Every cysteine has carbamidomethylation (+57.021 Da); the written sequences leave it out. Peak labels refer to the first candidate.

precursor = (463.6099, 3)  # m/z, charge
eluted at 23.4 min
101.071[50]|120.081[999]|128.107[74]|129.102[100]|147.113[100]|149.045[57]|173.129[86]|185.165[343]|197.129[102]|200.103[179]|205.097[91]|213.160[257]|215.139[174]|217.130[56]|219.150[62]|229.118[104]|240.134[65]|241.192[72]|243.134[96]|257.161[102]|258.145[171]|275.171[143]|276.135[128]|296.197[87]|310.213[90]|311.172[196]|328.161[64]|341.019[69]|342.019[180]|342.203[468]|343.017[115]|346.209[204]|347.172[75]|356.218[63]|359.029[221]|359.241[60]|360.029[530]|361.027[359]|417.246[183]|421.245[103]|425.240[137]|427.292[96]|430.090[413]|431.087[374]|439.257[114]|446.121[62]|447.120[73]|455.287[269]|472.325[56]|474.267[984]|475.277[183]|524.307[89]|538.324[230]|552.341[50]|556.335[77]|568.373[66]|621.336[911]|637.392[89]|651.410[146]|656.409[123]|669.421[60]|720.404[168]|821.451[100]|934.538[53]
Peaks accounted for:
147.113  y1
275.171  y2
346.209  y3
417.246  y4
474.267  y5
621.336  y6
311.172  y6^2+
720.404  y7
821.451  y8
934.538  y9
213.160  b2
342.203  b3
455.287  b4
568.373  b5
669.421  b6
129.102  y1-H2O
257.161  y2-H2O
258.145  y2-NH3
651.410  b6-H2O
185.165  a2
427.292  a4
197.129  internal-LT-H2O
200.103  internal-AQ
205.097  internal-FG
215.139  internal-LT
229.118  internal-VE
243.134  internal-EI
276.135  internal-FGA
328.161  internal-GAAQ
347.172  internal-FGAA
356.218  internal-EIL
101.071  immonium Q
120.081  immonium F
Assignment: LVEILTVFGAAQK - 99%
Mods: none; Calculated monoisotopic mass: 1387.8075 Da; Explained intensity: 62%; Cleavages seen: 11 of 12; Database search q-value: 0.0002; Taxon: Vibrio cholerae; Order taken from the database: L1-V2

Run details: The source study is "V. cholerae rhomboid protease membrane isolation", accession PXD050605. Origin (species): Vibrio cholerae O1 biovar El Tor str. N16961. Recorded for this sample: strain: N16961; material: membrane fraction; fraction: gel band 10. The protease used was trypsin. Data were collected on Orbitrap Fusion Lumos.